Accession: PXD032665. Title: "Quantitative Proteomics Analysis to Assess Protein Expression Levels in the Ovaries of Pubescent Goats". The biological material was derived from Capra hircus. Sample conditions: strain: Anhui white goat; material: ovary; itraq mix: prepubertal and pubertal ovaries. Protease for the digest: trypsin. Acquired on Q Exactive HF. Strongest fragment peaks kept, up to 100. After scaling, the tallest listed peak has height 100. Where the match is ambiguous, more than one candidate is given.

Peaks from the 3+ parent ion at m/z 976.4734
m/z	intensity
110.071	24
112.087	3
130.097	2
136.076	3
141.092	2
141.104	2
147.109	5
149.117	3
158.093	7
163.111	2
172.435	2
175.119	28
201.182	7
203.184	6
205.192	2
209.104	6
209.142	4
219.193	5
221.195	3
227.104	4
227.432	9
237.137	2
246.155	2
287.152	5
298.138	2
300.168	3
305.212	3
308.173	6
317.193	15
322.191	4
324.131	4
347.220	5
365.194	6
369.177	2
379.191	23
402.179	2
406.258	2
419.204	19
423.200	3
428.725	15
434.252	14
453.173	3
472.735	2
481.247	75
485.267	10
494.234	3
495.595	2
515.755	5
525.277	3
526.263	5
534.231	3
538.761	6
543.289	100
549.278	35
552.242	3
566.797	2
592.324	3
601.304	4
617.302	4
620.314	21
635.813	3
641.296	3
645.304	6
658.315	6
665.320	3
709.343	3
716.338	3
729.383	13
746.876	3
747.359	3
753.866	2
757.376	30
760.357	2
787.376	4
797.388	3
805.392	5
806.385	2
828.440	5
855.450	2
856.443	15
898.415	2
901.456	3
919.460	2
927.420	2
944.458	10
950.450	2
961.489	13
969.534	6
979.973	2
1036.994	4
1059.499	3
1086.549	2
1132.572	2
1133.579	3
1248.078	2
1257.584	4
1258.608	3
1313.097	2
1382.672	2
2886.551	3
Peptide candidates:
- (itraq8)-EDAHVLYSSEAFPTN(deam)FRDPEAAR (99%)
Modified residues: an iTRAQ 8-plex tag on the N-terminus and deamidation on N15
Chemical formula: C122[13C]7H191N34[15N]O43
Backbone bonds with an ion: 16 of 22
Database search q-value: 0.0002
Source protein: Serpin domain-containing protein (LOC102174166, A0A452EWZ3)
Organism: Capra hircus
Residues the ladder does not order: S8-E10, F12-T14, F16-R17, P19-E20
Peak assignments: 543.289 [y5+], 481.247 [y8++], 549.278 [b2+], 757.376 [b4+], 175.119 [y1+], 110.071 [immonium H], 379.191 [b4++], 620.314 [b3+], 419.204 [N(deam)FR internal], 428.725 [b5++], 856.443 [b5+], 317.193 [y3+], 434.252 [b1+], 961.489 [y8+], 729.383 [a4+], 944.458 [y8-NH3+], 485.267 [b6++], 158.093 [y1-NH3+], 308.173 [AHV internal], 969.534 [b6+], 538.761 [y9++], 209.104 [AH internal], 658.315 [y6+], 526.263 [y5-NH3+], 617.302 [PTN(deam)FR internal], 324.131 [DAH internal], 227.104 [PE internal], 601.304 [b8-H2O++], 1257.584 [y11-NH3+], 534.231 [N(deam)FRD internal], 525.277 [y5-H2O+], 709.343 [b10-H2O++], 797.388 [y7-NH3+], 112.087 [immonium R-NH3], 1133.579 [b7+ M+1], 136.076 [immonium Y], 641.296 [y6-NH3+], 1059.499 [y9-NH3+], 592.324 [a3+], 746.876 [y13++], 300.168 [y3-NH3+], 423.200 [DAHV internal], 305.212 [tag ion], 298.138 [PEA internal], 1132.572 [b7+], 406.258 [a1+], 472.735 [y8-NH3++], 246.155 [y2+], 898.415 [y16++], 369.177 [PEAA internal], 566.797 [b7++], 753.866 [b11++]